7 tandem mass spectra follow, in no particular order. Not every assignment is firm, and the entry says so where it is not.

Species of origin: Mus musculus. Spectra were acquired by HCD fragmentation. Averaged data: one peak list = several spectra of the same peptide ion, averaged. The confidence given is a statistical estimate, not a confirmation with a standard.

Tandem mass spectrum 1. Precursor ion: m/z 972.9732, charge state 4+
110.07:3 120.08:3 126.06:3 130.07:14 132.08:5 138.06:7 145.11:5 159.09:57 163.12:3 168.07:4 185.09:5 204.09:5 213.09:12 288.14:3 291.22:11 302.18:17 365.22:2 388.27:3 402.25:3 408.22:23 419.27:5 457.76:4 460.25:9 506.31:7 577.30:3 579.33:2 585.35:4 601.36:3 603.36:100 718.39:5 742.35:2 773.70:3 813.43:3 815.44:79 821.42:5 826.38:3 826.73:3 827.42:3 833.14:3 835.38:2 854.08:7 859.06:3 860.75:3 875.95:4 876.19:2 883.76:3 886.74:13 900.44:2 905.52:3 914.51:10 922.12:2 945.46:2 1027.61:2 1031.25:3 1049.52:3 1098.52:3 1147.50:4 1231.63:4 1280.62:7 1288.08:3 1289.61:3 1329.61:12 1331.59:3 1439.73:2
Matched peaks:
y1 +K[iTRAQ4plex] 291.22
y2 +Q 419.27
y3 +S 506.31
y4 +P 603.36
y4++ 302.18
y5 +D 718.39
y6 +P 815.44
y6++ 408.22
y7 +V 914.51
y7++ 457.76
b3 +[iTRAQ4plex]-VTD 460.25
b17++ 1147.50
b19+++ +PI 835.38
b20++ +A 1288.08
b20+++ 859.06
y2-NH3 402.25
y4-H2O 585.35
b11-H3PO4++ 742.35
b17-H3PO4++ 1098.52
b21-H3PO4++ 1289.61
b21-H2O++ 1329.61
PS internal 185.09
PD internal 213.09
TW internal 288.14
imm(H) 110.07
imm(W) 159.09
tag ion 145.11
Assignment: [iTRAQ4plex]-VTDS[Phospho]GSS[Phospho]EEK[iTRAQ4plex]LYSLHPDPIATWLVPDPSQK[iTRAQ4plex]
Probability: 0.25
Alternative assignments: [iTRAQ4plex]-VTDS[Phospho]GS[Phospho]SEEK[iTRAQ4plex]LYSLHPDPIATWLVPDPSQK[iTRAQ4plex] - 0.20; [iTRAQ4plex]-VTDSGS[Phospho]S[Phospho]EEK[iTRAQ4plex]LYSLHPDPIATWLVPDPSQK[iTRAQ4plex] - 0.20; [iTRAQ4plex]-VTDS[Phospho]GSSEEK[iTRAQ4plex]LYS[Phospho]LHPDPIATWLVPDPSQK[iTRAQ4plex] - 0.05; something else - 0.30
Localization is not certain.

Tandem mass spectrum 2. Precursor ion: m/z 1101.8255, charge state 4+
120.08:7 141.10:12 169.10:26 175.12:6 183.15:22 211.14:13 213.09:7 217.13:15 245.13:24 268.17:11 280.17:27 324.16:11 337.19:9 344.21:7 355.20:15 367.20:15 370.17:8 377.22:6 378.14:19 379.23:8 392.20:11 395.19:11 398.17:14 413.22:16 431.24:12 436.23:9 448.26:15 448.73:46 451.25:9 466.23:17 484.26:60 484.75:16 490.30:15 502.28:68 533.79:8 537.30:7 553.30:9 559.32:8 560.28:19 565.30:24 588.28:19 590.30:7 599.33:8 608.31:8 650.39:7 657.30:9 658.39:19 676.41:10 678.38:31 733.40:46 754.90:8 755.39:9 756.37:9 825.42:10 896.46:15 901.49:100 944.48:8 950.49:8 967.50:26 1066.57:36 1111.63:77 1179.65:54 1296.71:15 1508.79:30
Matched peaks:
y1 +R 175.12
y3 +FN 436.23
y6 +PSI 733.40
y6++ 367.20
y8 +PA 901.49
y8++ 451.25
y10 +PI 1111.63
y13 +GGA 1296.71
y15 +PD 1508.79
y15++ 754.90
y18++ +PFF 950.49
b2 +[iTRAQ4plex]-AQ 344.21
b3 +S 431.24
b4 +A 502.28
b5 +P 599.33
b7 +PE 825.42
b8 +A 896.46
b9 +A 967.50
b10 +V 1066.57
b11 +L 1179.65
b3-H2O 413.22
b4-H2O 484.26
AP-CO internal 141.10
AP internal 169.10
LP-CO internal 183.15
LP internal 211.14
PD internal 213.09
PF-CO internal 217.13
PF internal 245.13
VPA internal 268.17
PPE internal 324.16
SVPA internal 355.20
PLS[Phospho] internal 378.14
APIP internal 379.23
PFF internal 392.20
APPE internal 395.19
PDGGA internal 398.17
PPEAA internal 466.23
PAVSPT internal 553.30
PPEAAV internal 565.30
PLS[Phospho]PL internal 588.28
PTPFF internal 590.30
imm(F) 120.08
y15++ isotope 755.39
Assignment: [iTRAQ4plex]-AQSAPPEAAVLPLS[Phospho]PLSVPAVSPTPFFPDGGAPIPAPSIFNR
Probability: 0.45
Alternative assignments: [iTRAQ4plex]-AQSAPPEAAVLPLSPLSVPAVS[Phospho]PTPFFPDGGAPIPAPSIFNR - 0.25; [iTRAQ4plex]-AQSAPPEAAVLPLSPLSVPAVSPT[Phospho]PFFPDGGAPIPAPSIFNR - 0.10; [iTRAQ4plex]-AQSAPPEAAVLPLSPLS[Phospho]VPAVSPTPFFPDGGAPIPAPSIFNR - 0.05
Localization is not certain.

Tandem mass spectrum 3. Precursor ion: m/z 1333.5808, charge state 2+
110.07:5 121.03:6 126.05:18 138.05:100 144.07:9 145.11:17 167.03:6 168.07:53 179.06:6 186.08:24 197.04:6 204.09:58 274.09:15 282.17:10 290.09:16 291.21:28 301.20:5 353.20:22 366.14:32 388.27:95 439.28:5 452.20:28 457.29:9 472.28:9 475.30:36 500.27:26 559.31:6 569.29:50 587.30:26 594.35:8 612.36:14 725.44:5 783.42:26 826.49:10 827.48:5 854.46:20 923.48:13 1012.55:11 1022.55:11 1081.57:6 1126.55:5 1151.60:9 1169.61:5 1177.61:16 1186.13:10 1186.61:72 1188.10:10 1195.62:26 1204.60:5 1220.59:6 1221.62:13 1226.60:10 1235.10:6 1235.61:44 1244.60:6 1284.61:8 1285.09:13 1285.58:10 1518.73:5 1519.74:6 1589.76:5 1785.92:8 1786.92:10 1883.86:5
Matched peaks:
y1 +K[iTRAQ4plex] 291.21
y2 +P 388.27
y3 +S 475.30
y4 +H 612.36
y5 +L 725.44
y6 +T 826.49
y8 +GE 1012.55
b1 +[iTRAQ4plex]-H 282.17
b2 +A 353.20
b3 +F 500.27
b4 +S 587.30
b6 +PV 783.42
b7 +A 854.46
y3-H2O 457.29
y4-H2O 594.35
y9-H3PO4 1081.57
b4-H2O 569.29
b8-H3PO4 923.48
b9-H3PO4 1022.55
b10-H3PO4 1151.60
a3 472.28
a4 559.31
imm(H) 110.07
tag ion 145.11
Assignment: [iTRAQ4plex]-HAFSPVAS[Phospho]VES[Phospho]AS[Phospho]GETLHSPK[iTRAQ4plex]
Probability: 0.99
Alternative assignments: none
Modifications: an iTRAQ 4-plex tag on the N-terminus, phosphorylation on S8, phosphorylation on S11, phosphorylation on S13 and an iTRAQ 4-plex tag on K21; Cleavages seen: 13 of 20

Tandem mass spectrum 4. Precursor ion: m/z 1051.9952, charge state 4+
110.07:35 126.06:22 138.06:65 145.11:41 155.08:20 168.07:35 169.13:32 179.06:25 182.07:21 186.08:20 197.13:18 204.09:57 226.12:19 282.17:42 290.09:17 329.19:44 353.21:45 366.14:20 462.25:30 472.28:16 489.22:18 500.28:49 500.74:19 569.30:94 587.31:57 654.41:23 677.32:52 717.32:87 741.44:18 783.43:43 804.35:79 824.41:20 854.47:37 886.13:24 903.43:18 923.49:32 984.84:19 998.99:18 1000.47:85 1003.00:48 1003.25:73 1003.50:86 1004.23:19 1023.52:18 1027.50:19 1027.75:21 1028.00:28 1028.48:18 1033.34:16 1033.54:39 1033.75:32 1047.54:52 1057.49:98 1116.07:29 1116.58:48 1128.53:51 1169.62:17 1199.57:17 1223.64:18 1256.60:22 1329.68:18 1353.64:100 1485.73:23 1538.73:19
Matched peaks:
y3 +PGR 329.19
y4 +C[Carbamidomethyl] 489.22
y6 +PM 717.32
y7 +S 804.35
y8 +V 903.43
y9 +P 1000.47
y9++ 500.74
y10 +G 1057.49
y11 +A 1128.53
y12 +A 1199.57
y13 +G 1256.60
y14 +P 1353.64
y14++ 677.32
y16 +GQ 1538.73
y20++ 1047.54
y21++ +H 1116.07
b1 +[iTRAQ4plex]-H 282.17
b2 +A 353.21
b3 +F 500.28
b4 +S 587.31
b6 +PV 783.43
b7 +A 854.47
b4-H2O 569.30
b8-H3PO4 923.49
b8-H3PO4++ 462.25
a3 472.28
p-H3PO4++++ 1027.50
PG internal 155.08
PV-CO internal 169.13
PV internal 197.13
QP internal 226.12
PK[iTRAQ4plex]VGQ internal 654.41
imm(H) 110.07
tag ion 145.11
p-H3PO4++++ isotope 1027.75
p-H3PO4++++ 2nd isotope 1028.00
y21++ isotope 1116.58
Assignment: [iTRAQ4plex]-HAFSPVAS[Phospho]VES[Phospho]ASGETLHSPK[iTRAQ4plex]VGQPGAAGPVSPMC[Carbamidomethyl]PGR
Probability: 0.25
Alternative assignments: [iTRAQ4plex]-HAFSPVAS[Phospho]VESAS[Phospho]GETLHSPK[iTRAQ4plex]VGQPGAAGPVSPMC[Carbamidomethyl]PGR - 0.20; [iTRAQ4plex]-HAFSPVASVES[Phospho]AS[Phospho]GETLHSPK[iTRAQ4plex]VGQPGAAGPVSPMC[Carbamidomethyl]PGR - 0.15; [iTRAQ4plex]-HAFSPVAS[Phospho]VESASGET[Phospho]LHSPK[iTRAQ4plex]VGQPGAAGPVSPMC[Carbamidomethyl]PGR - 0.10; something else - 0.30
Localization is not certain.

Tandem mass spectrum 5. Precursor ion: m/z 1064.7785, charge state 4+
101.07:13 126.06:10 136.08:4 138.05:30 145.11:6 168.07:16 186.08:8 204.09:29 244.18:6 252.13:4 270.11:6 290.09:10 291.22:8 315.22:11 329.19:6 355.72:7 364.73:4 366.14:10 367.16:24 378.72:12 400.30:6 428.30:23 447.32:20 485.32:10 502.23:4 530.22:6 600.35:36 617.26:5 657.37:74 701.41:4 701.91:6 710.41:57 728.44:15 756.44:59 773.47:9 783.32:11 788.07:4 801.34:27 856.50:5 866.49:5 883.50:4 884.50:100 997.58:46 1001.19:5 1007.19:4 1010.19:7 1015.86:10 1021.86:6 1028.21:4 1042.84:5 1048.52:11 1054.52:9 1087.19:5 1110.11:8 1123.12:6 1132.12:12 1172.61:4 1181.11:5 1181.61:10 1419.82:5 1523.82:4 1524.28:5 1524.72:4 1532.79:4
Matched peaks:
y1 +K[iTRAQ4plex] 291.22
y2 +R 447.32
y11 1419.82
y11++ 710.41
y20++ 1181.11
b1 +[iTRAQ4plex]-V 244.18
b2 +A 315.22
b3 +L 428.30
b4 +G 485.32
b5 +D 600.35
b6 +G 657.37
b7 +V 756.44
b8 +Q 884.50
b9 +L 997.58
y11-H2O++ 701.41
y11-NH3++ 701.91
y20-H3PO4++ 1132.12
y20-NH3++ 1172.61
b8-H2O 866.49
a3 400.30
a7 728.44
a8 856.50
PPG internal 252.13
PGD internal 270.11
GGTL internal 329.19
PPGD internal 367.16
PPGDY internal 530.22
PPGDYS internal 617.26
imm(Q) 101.07
imm(Y) 136.08
tag ion 145.11
y20++ isotope 1181.61
Assignment: [iTRAQ4plex]-VALGDGVQLPPGDYSTT[Phospho]PGGTLFSTT[Phospho]PGGTRIIYDRK[iTRAQ4plex]
Probability: 0.30
Alternative assignments: [iTRAQ4plex]-VALGDGVQLPPGDYSTT[Phospho]PGGTLFS[Phospho]TTPGGTRIIYDRK[iTRAQ4plex] - 0.15; [iTRAQ4plex]-VALGDGVQLPPGDYS[Phospho]TTPGGTLFSTT[Phospho]PGGTRIIYDRK[iTRAQ4plex] - 0.10; [iTRAQ4plex]-VALGDGVQLPPGDYSTT[Phospho]PGGT[Phospho]LFSTTPGGTRIIYDRK[iTRAQ4plex] - 0.05; something else - 0.40
Localization is not certain.

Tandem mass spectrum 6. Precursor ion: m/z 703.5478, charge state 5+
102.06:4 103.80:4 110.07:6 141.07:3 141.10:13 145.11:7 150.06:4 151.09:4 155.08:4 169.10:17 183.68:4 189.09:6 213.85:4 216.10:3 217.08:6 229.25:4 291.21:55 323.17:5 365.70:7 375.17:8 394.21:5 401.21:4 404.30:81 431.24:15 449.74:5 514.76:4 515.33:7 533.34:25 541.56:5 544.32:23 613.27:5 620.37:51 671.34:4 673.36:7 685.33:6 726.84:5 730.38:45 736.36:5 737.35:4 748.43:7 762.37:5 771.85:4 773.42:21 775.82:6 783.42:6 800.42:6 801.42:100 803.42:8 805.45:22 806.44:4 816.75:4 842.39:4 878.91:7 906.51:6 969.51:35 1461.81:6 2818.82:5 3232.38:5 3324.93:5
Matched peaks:
y1 +K[iTRAQ4plex] 291.21
y2 +L 404.30
y3 +E 533.34
y4 +S 620.37
y6 +GA 748.43
y7 +G 805.45
b3 +[iTRAQ4plex]-ASQ 431.24
b4 +L 544.32
b5 +E 673.36
b6 +G 730.38
b7 +A 801.42
b9 +PA 969.51
y3-H2O 515.33
b7-H2O 783.42
a7 773.42
AP-CO internal 141.10
PG internal 155.08
AP internal 169.10
SE-CO internal 189.09
SQ internal 216.10
SE internal 217.08
PAPG internal 323.17
PGPAA internal 394.21
imm(E) 102.06
imm(H) 110.07
tag ion 145.11
y7 isotope 806.44
Assignment: [iTRAQ4plex]-ASQLEGAPAPGPAAS[Phospho]PQTLDHSGATATGGASELK[iTRAQ4plex]
Probability: 0.60
Alternative assignments: [iTRAQ4plex]-ASQLEGAPAPGPAASPQTLDHS[Phospho]GATATGGASELK[iTRAQ4plex] - 0.15; [iTRAQ4plex]-ASQLEGAPAPGPAASPQTLDHSGAT[Phospho]ATGGASELK[iTRAQ4plex] - 0.10; [iTRAQ4plex]-ASQLEGAPAPGPAASPQT[Phospho]LDHSGATATGGASELK[iTRAQ4plex] - 0.05
Localization is not certain.

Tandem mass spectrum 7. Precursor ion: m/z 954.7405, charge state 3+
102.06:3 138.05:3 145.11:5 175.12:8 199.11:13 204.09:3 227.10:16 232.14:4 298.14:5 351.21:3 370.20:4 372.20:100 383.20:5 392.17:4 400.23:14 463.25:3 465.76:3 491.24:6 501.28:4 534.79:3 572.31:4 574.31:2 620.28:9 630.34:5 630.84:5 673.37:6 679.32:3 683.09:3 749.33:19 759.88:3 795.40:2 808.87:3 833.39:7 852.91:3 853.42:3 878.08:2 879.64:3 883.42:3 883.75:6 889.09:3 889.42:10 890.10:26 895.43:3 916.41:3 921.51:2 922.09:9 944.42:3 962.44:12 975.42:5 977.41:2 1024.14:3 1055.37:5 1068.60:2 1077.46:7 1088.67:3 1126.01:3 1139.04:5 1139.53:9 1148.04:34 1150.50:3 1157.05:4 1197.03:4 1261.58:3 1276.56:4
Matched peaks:
y1 +R 175.12
y3 +PQ 400.23
y4 +T 501.28
y5 +A 572.31
y6 +T 673.37
y7 +C[Carbamidomethyl] 833.39
y8 +E 962.44
y9 +D 1077.46
y11 +QA 1276.56
y21++ 1197.03
b1 +[iTRAQ4plex]-S 232.14
y3-NH3 383.20
y8-H2O 944.42
y21-H3PO4++ 1148.04
b3-H3PO4 372.20
b12-H3PO4++ 679.32
b14-H3PO4++ 808.87
p-H3PO4+++ 922.09
TP internal 199.11
PPR internal 351.21
imm(E) 102.06
tag ion 145.11
Assignment: [iTRAQ4plex]-SGT[Phospho]PPRPGS[Phospho]VTNMQADEC[Carbamidomethyl]TATPQR
Probability: 0.65
Alternative assignments: [iTRAQ4plex]-SGT[Phospho]PPRPGSVT[Phospho]NMQADEC[Carbamidomethyl]TATPQR - 0.30
Localization is not certain.